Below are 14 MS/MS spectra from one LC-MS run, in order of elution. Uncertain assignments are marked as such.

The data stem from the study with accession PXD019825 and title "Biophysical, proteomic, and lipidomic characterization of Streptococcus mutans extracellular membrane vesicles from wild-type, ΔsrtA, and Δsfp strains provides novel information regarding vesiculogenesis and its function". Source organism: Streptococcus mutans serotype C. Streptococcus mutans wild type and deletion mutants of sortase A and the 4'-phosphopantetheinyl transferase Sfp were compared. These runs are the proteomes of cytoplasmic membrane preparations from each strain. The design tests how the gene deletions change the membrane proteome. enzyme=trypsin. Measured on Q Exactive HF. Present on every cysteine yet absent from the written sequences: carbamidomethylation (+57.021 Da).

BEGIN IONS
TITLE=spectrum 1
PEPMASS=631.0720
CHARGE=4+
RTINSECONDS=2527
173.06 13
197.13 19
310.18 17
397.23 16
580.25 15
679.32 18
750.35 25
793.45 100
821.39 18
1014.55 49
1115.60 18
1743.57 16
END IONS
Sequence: GN(+0.98)GQGDQHVTVNVVTPTKLNDAQK, 55%
Assignments: 1014.55 [y9]; 1115.60 [y10]; 173.06 [b2]

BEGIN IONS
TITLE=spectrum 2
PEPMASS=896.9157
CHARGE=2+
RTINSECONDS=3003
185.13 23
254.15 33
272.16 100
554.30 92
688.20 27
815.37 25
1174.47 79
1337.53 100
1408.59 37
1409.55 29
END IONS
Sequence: LASLAYDDQ(+0.98)CTPANPR, 85%
PTMs: deamidation on Q9
Elemental formula: C75H117N21O28S
Mass error: +3.9 ppm
Share of listed intensity explained: 90%
Bonds covered: 7 of 15
Residues whose order the peaks leave open: L1-A2, D7-Q9, C10-T11, P12-R16
Assignments: 1337.53 [y11]; 272.16 [b3]; 554.30 [y5]; 1174.47 [y10]; 1408.59 [y12]; 254.15 [b3-H2O]; 815.37 [y7]; 185.13 [b2]

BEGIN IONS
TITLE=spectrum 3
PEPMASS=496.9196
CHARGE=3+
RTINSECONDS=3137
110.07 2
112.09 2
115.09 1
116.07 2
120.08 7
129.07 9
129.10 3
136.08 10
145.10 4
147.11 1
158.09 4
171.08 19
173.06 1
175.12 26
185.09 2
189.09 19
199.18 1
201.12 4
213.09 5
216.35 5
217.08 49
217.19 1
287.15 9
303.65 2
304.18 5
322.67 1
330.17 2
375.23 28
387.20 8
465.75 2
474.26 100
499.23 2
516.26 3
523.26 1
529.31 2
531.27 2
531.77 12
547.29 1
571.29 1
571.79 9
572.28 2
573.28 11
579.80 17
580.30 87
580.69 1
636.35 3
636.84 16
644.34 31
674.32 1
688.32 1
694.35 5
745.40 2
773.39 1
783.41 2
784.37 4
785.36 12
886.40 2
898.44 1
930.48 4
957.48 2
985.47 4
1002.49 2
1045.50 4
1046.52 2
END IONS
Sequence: TDIPN(+0.98)FRPGDTVR, 90%
PTMs: deamidation on N5
Elemental formula: C64H101N19O22
Mass error: +0.1 ppm
Share of listed intensity explained: 76%
Bonds covered: 8 of 12
Residues whose order the peaks leave open: F6-R7, P8-D10, T11-V12
Assignments: 474.26 [y8(2+)]; 580.30 [y10(2+)]; 217.08 [b2]; 644.34 [y6]; 375.23 [y3]; 175.12 [y1]; 189.09 [a2]; 636.84 [y11(2+)]; 531.77 [y9(2+)]; 571.79 [y10-NH3(2+)]; 387.20 [y10(3+)]; 120.08 [imm. F]; 213.09 [PN(+0.98) internal]; 694.35 [y12(2+)]; 304.18 [FR internal]; 930.48 [y8-NH3]; 201.12 [TV internal]; 1045.50 [y9-NH3]; 158.09 [y1-NH3]; 516.26 [PN(+0.98)FR internal]; 783.41 [y7-NH3]; 112.09 [imm. R-NH3]; 330.17 [b3]; 465.75 [y8-NH3(2+)]; 185.09 [PN(+0.98)-CO internal]; 173.06 [GD internal]; 523.26 [y9-NH3(2+)]; 322.67 [y6(2+)]; 571.29 [y10-H2O(2+)]

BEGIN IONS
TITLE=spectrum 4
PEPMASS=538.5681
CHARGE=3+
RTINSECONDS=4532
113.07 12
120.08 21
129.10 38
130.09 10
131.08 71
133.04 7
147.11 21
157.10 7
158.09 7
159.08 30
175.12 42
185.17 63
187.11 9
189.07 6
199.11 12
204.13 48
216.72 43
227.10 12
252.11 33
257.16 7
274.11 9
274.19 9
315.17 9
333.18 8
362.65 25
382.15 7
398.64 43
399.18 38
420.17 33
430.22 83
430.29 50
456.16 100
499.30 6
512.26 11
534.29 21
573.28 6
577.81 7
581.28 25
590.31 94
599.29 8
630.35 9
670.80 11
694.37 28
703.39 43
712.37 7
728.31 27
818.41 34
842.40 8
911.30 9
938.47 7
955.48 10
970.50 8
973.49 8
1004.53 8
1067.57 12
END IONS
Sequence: SADANIADDICGVVR with a calcium ion in place of two protons (+37.947 Da); the site is not settled, 90%
Assignments: 590.31 [y5]; 131.08 [a2]; 703.39 [y6]; 175.12 [y1]; 818.41 [y7]; 159.08 [b2]; 728.31 [y13(2+)]; 670.80 [y12(2+)]; 911.30 [b9]; 274.19 [y2]; 274.11 [b3]; 257.16 [y2-NH3]; 133.04 [imm. C(cam)]; 158.09 [y1-NH3]; 573.28 [y5-NH3]

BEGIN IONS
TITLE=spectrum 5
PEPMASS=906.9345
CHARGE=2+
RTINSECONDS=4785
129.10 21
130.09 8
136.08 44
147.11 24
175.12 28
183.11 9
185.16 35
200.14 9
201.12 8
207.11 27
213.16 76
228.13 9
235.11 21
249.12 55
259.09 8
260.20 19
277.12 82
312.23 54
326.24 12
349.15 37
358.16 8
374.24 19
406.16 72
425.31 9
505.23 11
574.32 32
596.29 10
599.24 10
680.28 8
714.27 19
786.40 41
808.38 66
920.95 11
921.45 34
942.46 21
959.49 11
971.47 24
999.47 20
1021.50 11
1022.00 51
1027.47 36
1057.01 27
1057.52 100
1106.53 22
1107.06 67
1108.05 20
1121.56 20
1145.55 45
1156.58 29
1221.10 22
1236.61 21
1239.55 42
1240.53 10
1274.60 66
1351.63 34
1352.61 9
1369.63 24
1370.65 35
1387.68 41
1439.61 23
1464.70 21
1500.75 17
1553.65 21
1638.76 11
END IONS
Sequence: YANLDDTVIPDAENLK plus a sodium ion in place of a proton (+21.982 Da), site not determined, 90%
Assignments: 136.08 [imm. Y]; 1239.55 [b11]; 786.40 [y7]; 349.15 [b3]; 1027.47 [b9]; 1351.63 [y12]; 574.32 [y5]; 207.11 [a2]; 147.11 [y1]; 1439.61 [b13]; 1464.70 [y13]; 129.10 [y1-H2O]; 235.11 [b2]; 1553.65 [b14]; 1236.61 [y11]; 999.47 [a9]; 374.24 [y3]; 714.27 [b6]; 260.20 [y2]; 130.09 [y1-NH3]

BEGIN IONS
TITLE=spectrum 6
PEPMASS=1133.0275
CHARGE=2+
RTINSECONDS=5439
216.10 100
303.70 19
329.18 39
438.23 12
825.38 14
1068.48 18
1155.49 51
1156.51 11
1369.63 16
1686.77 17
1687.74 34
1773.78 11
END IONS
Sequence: SQIYSGPYTLSGWNGTN(+0.98)GSFK, 55%; else SQIYSGPYTLSGWN(+0.98)GTNGSFK, 35%
The peaks do not settle the modification site.
Assignments (best match): 216.10 [b2]; 1155.49 [y11]; 329.18 [b3]; 1068.48 [y10]; 1686.77 [y16]; 1369.63 [y13]; 825.38 [y8]; 438.23 [y4]; 1773.78 [y17]

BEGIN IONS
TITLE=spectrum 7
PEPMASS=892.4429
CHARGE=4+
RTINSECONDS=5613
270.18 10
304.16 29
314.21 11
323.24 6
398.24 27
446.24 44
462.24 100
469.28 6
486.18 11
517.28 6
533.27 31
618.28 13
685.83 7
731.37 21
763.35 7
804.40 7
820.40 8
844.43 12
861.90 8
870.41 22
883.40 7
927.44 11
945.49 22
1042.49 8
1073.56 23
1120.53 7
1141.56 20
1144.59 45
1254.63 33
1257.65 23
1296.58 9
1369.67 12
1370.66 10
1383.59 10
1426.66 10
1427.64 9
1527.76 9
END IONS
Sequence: VKLTSDAQTGHQMTYQEFDKIAQTLIAQDER picked at isotope +1, 25%; else VKLTSDAQ(+0.98)TGHQMTYQEFDKIAQTLIAQDER, 25%
A deamidated peptide is hard to tell from a heavier isotope of the unmodified one.
Assignments (best match): 1144.59 [y10]; 304.16 [y2]; 1073.56 [y9]; 945.49 [y8]; 731.37 [y6]; 1141.56 [y19-H2O(2+)]; 618.28 [y5]; 323.24 [b3-H2O]

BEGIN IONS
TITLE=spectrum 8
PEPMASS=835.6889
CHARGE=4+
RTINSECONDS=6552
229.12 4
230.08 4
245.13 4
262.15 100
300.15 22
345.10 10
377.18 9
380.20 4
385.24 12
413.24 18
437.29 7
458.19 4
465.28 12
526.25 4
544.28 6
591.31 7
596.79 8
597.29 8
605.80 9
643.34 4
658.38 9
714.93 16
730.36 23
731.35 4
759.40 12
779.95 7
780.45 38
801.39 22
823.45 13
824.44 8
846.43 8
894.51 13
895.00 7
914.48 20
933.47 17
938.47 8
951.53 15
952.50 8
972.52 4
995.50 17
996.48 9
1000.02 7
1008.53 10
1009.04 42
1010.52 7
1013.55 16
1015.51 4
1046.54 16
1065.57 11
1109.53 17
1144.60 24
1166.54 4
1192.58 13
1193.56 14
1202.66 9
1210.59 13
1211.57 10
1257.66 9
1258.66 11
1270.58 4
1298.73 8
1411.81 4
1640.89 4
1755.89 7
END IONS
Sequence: none found

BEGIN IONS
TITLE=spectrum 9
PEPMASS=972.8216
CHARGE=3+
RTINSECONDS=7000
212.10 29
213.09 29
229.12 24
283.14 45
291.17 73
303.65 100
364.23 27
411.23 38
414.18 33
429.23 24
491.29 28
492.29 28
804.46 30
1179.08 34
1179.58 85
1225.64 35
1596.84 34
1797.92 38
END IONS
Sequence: VVETMPNAMFTVELEN(+0.98)GHQILATVSGK, 45%; else VVETMPNAMFTVELENGHQ(+0.98)ILATVSGK, 5%
The peaks do not settle the modification site.
Assignments (best match): 1179.58 [y22(2+) M+1]; 291.17 [y3]; 283.14 [PNA internal]; 411.23 [b4-H2O]; 1225.64 [y12]; 1179.08 [y22(2+)]; 1596.84 [y15]; 414.18 [MPNA internal]; 492.29 [HQIL internal]; 491.29 [y5]; 429.23 [b4]

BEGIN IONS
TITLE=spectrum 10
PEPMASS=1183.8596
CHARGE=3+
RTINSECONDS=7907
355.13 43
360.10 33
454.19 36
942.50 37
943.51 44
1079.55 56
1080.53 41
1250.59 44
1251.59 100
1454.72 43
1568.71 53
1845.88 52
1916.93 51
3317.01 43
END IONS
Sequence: EGDAVDDEFAPNMNQAYIDCTLHYYQSLLR picked at isotope +1, 25%; else EGDAVDDEFAPNMNQAYIDCTLHYYQ(+0.98)SLLR, 5%
A deamidated peptide is hard to tell from a heavier isotope of the unmodified one.
Assignments (best match): 1079.55 [y8]; 1250.59 [y20(2+)]; 943.51 [y7 M+1]; 355.13 [b4-H2O]; 942.50 [y7]; 454.19 [b5-H2O]

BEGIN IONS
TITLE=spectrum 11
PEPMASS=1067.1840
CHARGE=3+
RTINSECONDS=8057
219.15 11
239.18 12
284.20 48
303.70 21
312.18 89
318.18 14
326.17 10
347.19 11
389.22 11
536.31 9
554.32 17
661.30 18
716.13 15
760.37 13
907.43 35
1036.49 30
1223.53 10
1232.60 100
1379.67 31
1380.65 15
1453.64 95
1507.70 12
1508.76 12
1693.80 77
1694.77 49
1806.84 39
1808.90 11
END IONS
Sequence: IAVFASGN(+0.98)GSNFQVIGEQFPVEFVFSDHR, 65%; else IAVFASGNGSN(+0.98)FQVIGEQFPVEFVFSDHR, 10%; else IAVFASGNGSNFQVIGEQ(+0.98)FPVEFVFSDHR, 5%
Assignments (best match): 1232.60 [y10]; 312.18 [y2]; 1693.80 [y14]; 284.20 [b3]; 907.43 [y7]; 1379.67 [y11]; 1036.49 [y8]; 661.30 [y5]; 318.18 [AVF internal]; 760.37 [y6]

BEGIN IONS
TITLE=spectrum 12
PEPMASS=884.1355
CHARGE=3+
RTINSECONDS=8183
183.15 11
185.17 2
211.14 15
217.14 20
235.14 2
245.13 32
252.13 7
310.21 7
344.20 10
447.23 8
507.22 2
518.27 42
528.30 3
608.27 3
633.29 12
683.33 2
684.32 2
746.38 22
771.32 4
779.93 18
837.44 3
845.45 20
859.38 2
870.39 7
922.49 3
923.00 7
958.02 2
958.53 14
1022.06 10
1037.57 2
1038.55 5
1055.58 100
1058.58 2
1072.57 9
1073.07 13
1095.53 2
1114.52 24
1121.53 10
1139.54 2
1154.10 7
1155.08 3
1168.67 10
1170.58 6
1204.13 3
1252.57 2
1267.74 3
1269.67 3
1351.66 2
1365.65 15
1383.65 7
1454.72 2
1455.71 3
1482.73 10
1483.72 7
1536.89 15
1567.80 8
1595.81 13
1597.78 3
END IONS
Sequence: LMVYTGAAGIDPATVLPLVIDAGTNR with a sodium ion in place of a proton (+21.982 Da); the site is not settled, 90%
Assignments: 1055.58 [y10]; 518.27 [y5]; 245.13 [b2]; 1114.52 [b11]; 746.38 [y7]; 217.14 [a2]; 845.45 [y8]; 211.14 [LP internal]; 1536.89 [y15]; 1365.65 [b14-H2O]; 958.53 [y9]; 1595.81 [b16]; 1073.07 [y22(2+) M+1]; 633.29 [y6]; 183.15 [LP-CO internal]; 344.20 [b3]; 1168.67 [y11]; 1022.06 [y21(2+)]; 1482.73 [b15]; 1072.57 [y22(2+)]; 447.23 [y4]; 310.21 [VLP internal]; 1154.10 [y23(2+)]; 1383.65 [b14]; 923.00 [y18(2+) M+1]; 1038.55 [y10-NH3]; 922.49 [y18(2+)]; 837.44 [y16(2+)]; 528.30 [y10(2+)]; 1267.74 [y12]; 1454.72 [a15]; 958.02 [y19(2+)]; 1037.57 [y10-H2O]

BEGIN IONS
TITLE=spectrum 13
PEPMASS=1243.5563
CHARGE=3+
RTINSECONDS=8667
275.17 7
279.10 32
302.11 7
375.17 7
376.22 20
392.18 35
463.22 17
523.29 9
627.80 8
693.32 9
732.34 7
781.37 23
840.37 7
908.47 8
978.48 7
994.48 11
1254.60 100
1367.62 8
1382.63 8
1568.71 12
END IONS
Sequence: DYLAFTFQDDSGEISGN(+0.98)LWDAQPYNVEEFTAGK, 55%; else DYLAFTFQDDSGEISGNLWDAQPYNVEEFTAGK picked at isotope +1, 25%; else DYLAFTFQ(+0.98)DDSGEISGNLWDAQPYNVEEFTAGK, 10%
A deamidated peptide is hard to tell from a heavier isotope of the unmodified one.
Assignments (best match): 1254.60 [y11]; 392.18 [b3]; 279.10 [b2]; 781.37 [y7]; 376.22 [y4]; 463.22 [b4]; 1568.71 [y14]; 994.48 [y9]; 693.32 [b6-H2O]; 523.29 [y5]; 627.80 [y11(2+)]; 275.17 [y3]; 302.11 [WD internal]; 375.17 [PYN internal]

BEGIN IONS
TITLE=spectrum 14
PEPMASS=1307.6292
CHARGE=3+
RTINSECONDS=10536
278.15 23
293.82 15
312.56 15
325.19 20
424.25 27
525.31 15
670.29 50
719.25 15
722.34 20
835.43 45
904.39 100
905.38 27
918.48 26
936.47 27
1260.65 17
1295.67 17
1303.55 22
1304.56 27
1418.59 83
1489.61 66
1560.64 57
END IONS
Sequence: VGASMYLLTPINVIVDAEEMTLAAN(+0.98)GQDVSFNYDMK, 90%
PTMs: deamidation on N25
Elemental formula: C172H270N40O58S3
Mass error: +2.2 ppm
Share of listed intensity explained: 82%
Bonds covered: 11 of 35
Residues whose order the peaks leave open: V1-L7, P10-N12, V13-L22, G26-V29, S30-F31, N32-D34, M35-K36
Assignments: 904.39 [y7]; 1418.59 [y12]; 1489.61 [y13]; 1560.64 [y14]; 670.29 [y5]; 835.43 [b8]; 936.47 [b9]; 424.25 [PINV internal]; 918.48 [b9-H2O]; 278.15 [y2]; 1303.55 [y11]; 722.34 [b7]; 325.19 [PIN internal]; 1260.65 [b12]